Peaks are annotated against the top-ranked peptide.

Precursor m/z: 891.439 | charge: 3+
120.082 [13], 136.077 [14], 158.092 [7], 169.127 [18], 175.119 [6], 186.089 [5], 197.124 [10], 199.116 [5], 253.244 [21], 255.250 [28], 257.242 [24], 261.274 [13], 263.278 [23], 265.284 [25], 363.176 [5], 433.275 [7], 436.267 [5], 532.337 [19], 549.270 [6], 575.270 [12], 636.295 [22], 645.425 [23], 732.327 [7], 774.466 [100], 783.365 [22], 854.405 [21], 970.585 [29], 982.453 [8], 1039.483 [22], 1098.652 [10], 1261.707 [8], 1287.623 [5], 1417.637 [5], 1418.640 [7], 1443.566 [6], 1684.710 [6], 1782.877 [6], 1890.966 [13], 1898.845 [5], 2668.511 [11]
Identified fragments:
175.119,y1 +R
549.270,y5
636.295,y6 +S
783.365,y7 +F
854.405,y8 +A
982.453,y9 +Q
1039.483,y10 +G
1898.845,y17
433.275,b1 +[TMTpro]-Q
532.337,b2 +V
645.425,b3 +I
774.466,b4 +E
970.585,b6 +PV
1098.652,b7 +Q
1261.707,b8 +Y
158.092,y1-NH3
575.270,y11-H2O(2+)
1684.710,y15-H2O
186.089,int QG
120.082,immonium F
136.077,immonium Y
First choice: [TMTpro]-QVIEPVQYDEQGQAFSTSEGR - near certain
Formula: C109[13C]7H179N29[15N]2O41
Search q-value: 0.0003
Taxon: Cricetulus griseus

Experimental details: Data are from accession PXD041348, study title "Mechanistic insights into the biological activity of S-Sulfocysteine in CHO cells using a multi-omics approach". The sample derives from Cricetulus griseus. Experimental condition: run type: fraction series; strain: CHO-K1 GS; material: cells; extract: tryptic peptides, high pH reversed-phase fraction; fraction: fraction 1. Proteins were proteolysed with trypsin. The peptides were measured on timsTOF Pro.